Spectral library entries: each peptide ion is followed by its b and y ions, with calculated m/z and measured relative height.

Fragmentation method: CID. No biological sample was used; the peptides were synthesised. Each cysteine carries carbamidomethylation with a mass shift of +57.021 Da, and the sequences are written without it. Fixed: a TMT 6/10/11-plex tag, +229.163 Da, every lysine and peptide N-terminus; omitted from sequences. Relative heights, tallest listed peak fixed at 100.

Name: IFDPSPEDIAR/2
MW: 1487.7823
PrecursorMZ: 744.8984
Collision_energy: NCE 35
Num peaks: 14
343.254 6 b1
359.240 8 y3
490.323 2 b2
603.310 1 y5
605.350 100 b3
700.362 2 y6
789.434 4 b5
884.447 100 y8
886.487 2 b6
999.474 2 y9
1015.530 2 b7
1130.557 9 b8
1146.543 5 y10
1314.678 2 b10

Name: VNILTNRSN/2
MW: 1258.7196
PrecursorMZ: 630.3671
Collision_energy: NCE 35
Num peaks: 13
329.239 30 b1
443.282 20 b2
520.824 100 b7²⁺
556.366 70 b3
564.340 90 b8²⁺
591.284 10 y5
669.450 30 b4
704.369 20 y6
770.497 20 b5
817.453 20 y7
884.540 10 b6
931.496 40 y8
1040.641 10 b7

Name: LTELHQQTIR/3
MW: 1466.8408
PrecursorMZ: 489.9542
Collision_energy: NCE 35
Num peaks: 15
175.119 7 y1
389.251 10 y3
391.717 24 y6²⁺
412.247 28 b5²⁺
448.259 100 y7²⁺
476.277 24 b6²⁺
517.309 24 y4
540.306 7 b7²⁺
573.345 66 b3
590.830 7 b8²⁺
645.368 48 y5
647.372 10 b9²⁺
686.429 38 b4
782.427 3 y6
823.488 7 b5

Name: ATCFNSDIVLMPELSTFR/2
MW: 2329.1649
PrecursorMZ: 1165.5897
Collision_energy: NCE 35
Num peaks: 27
402.255 5 b2
423.235 2 y3
510.267 6 y4
547.289 1 y9²⁺
562.286 8 b3
623.351 26 y5
709.354 7 b4
752.394 6 y6
823.397 14 b5
849.446 95 y7
910.429 11 b6
980.487 50 y8
1025.456 100 b7
1093.571 39 y9
1138.540 41 b8
1192.639 25 y10
1237.608 48 b9
1305.724 72 y11
1350.693 52 b10
1420.750 10 y12
1481.733 55 b11
1507.782 14 y13
1621.825 11 y14
1707.828 9 b13
1768.894 8 y15
1820.912 2 b14
1928.924 5 y16

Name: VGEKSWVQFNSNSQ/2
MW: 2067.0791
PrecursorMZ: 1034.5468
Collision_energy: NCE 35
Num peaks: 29
329.239 6 b1
386.260 3 b2
435.183 1 y4
515.303 12 b3
549.226 4 y5
622.874 10 b7²⁺
686.903 52 b8²⁺
696.295 10 y6
760.437 28 b9²⁺
777.399 1 y11²⁺
817.459 77 b10²⁺
824.353 6 y7
841.920 1 y12²⁺
860.975 18 b11²⁺
870.431 7 y13²⁺
872.561 16 b4
917.996 90 b12²⁺
923.422 6 y8
959.593 16 b5
961.512 100 b13²⁺
1109.501 3 y9
1145.672 25 b6
1244.740 59 b7
1372.799 33 b8
1519.867 12 b9
1553.791 5 y11
1633.910 4 b10
1720.942 1 b11
1739.855 5 y13